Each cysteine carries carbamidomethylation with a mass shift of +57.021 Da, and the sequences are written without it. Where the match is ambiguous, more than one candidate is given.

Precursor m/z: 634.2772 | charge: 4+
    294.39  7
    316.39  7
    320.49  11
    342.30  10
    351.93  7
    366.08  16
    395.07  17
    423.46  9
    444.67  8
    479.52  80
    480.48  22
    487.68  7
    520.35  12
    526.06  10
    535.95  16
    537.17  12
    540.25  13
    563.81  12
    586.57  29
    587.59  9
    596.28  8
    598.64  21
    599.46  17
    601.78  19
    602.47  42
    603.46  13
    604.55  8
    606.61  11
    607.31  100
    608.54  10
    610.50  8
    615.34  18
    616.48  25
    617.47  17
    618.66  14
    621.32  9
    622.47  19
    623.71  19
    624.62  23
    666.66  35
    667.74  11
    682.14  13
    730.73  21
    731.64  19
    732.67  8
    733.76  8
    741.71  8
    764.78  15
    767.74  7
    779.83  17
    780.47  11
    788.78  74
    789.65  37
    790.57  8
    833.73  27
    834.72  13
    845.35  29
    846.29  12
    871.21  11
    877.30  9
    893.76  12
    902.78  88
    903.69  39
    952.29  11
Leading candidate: RGEQCVDIDECTIPPYCHQ[+0.9840]R
Assignment confidence: about even
Also possible: RGEQ[+0.9840]CVDIDECTIPPYCHQR (less likely); R[+0.9840]GEQCVDIDECTIPPYCHQR (less likely)
Species: Homo sapiens; Observed mass: 2533.080 Da
Interpreted peaks for the first candidate: b5^2+ (316.39) | b7^2+ (423.46) | b8^2+ or y7^2+ (479.52) | b10^2+ (601.78) | y10^2+ (666.66) | y12^2+ or b13^2+ (788.78) | b7 or y13^2+ (845.35) | y14^2+ (902.78)

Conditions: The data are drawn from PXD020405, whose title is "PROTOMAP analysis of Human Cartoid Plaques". Organism(s): Homo sapiens. Sample conditions: material: carotid atherosclerotic plaque tissue; clinical group: carotid atherosclerosis; method: SDS-PAGE in-gel tryptic digest, label-free LC-MS/MS; fraction: gel band 8. Enzymatic digestion was performed using trypsin. Fragmentation by CID. Fragment m/z values are accurate only to about 0.5.